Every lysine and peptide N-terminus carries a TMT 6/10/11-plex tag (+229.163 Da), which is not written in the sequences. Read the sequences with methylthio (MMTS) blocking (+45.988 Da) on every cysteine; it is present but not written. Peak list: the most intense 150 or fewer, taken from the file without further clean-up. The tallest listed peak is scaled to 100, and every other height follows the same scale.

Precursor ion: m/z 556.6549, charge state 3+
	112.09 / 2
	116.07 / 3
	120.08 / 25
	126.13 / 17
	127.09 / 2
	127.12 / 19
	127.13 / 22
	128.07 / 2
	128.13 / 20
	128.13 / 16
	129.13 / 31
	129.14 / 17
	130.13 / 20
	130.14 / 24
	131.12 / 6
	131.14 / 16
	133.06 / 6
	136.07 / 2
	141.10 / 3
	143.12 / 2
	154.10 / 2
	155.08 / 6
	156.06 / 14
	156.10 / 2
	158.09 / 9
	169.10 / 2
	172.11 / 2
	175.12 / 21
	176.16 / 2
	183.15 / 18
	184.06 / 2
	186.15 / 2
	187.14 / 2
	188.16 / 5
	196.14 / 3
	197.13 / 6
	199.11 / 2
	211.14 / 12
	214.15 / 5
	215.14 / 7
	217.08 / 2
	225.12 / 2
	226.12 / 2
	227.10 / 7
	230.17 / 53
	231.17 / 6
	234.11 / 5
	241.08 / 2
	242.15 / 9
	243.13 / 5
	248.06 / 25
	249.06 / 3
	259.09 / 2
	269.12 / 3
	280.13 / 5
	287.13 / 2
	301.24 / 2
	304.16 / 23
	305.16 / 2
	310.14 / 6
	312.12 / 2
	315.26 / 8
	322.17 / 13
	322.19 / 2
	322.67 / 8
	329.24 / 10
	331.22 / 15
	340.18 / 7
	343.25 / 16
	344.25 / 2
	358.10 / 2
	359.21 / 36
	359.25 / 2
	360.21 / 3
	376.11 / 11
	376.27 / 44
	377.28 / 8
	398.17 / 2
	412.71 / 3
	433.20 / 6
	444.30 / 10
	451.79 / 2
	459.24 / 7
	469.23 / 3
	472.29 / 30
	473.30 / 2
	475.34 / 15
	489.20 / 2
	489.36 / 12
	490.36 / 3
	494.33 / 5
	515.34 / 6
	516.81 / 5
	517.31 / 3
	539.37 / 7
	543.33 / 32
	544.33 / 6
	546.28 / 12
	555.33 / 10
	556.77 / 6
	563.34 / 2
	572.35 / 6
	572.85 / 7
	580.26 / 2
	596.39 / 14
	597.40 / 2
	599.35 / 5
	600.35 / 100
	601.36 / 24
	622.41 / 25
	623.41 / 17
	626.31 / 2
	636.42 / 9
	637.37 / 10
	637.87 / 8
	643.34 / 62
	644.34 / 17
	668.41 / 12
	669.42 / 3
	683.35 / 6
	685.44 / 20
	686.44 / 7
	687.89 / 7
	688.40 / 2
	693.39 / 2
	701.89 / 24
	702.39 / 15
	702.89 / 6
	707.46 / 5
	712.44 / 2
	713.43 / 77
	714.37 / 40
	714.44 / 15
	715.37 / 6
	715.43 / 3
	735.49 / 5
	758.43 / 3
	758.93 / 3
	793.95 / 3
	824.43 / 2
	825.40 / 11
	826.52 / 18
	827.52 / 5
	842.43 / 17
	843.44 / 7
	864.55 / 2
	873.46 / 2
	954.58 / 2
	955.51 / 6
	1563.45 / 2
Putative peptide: Q(deam)LAGILQAPLEER (prob. 99%)
Mods: deamidation on Q1 | Chemical formula: C71[13C]4H127N18[15N]O23 | Calculated monoisotopic mass: 1666.9457 Da | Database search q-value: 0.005 | Observed mass: 1666.943 Da | Residues the ladder does not order: none
Annotated peaks: 112.09: imm(R-NH3) | 126.13: reporter | 127.12: reporter | 127.13: reporter | 128.13: reporter | 128.13: reporter | 129.13: reporter | 129.14: reporter | 130.13: reporter | 130.14: reporter | 131.14: reporter | 141.10: internal AP-CO | 158.09: y1-NH3 | 169.10: internal AP | 175.12: y1 | 183.15: internal PL-CO | 211.14: internal PL | 214.15: internal LQ-CO | 215.14: internal LE-CO | 225.12: internal LE-H2O | 230.17: cleaved tag | 231.17: cleaved tag isotope | 241.08: internal EE-H2O | 242.15: internal LQ | 243.13: internal LE | 259.09: internal EE | 287.13: y2-NH3 | 304.16: y2 | 305.16: y2 isotope | 322.17: y5++ | 322.67: y5++ isotope | 331.22: a1 | 340.18: internal PLE | 359.21: b1 | 360.21: b1 isotope | 412.71: y7-H2O++ | 433.20: y3 | 444.30: a2 | 469.23: internal PLEE | 472.29: b2 | 473.30: b2 isotope | 515.34: a3 | 543.33: b3 | 544.33: b3 isotope | 546.28: y4 | 572.35: a4 | 600.35: b4 | 601.36: b4 isotope | 626.31: y5-NH3 | 643.34: y5 | 644.34: y5 isotope | 685.44: a5 | 686.44: a5 isotope | 713.43: b5 | 714.37: y6 | 714.44: b5 isotope | 715.37: y6 isotope | 824.43: y7-H2O | 825.40: y7-NH3 | 826.52: b6 | 827.52: b6 isotope | 842.43: y7 | 843.44: y7 isotope | 954.58: b7 | 955.51: y8

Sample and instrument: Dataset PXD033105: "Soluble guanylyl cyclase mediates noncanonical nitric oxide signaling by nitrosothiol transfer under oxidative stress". Species listed for the study: Mus musculus and Rattus norvegicus. The peptides come from proteins digested with trypsin. Instrument of acquisition: Q Exactive HF.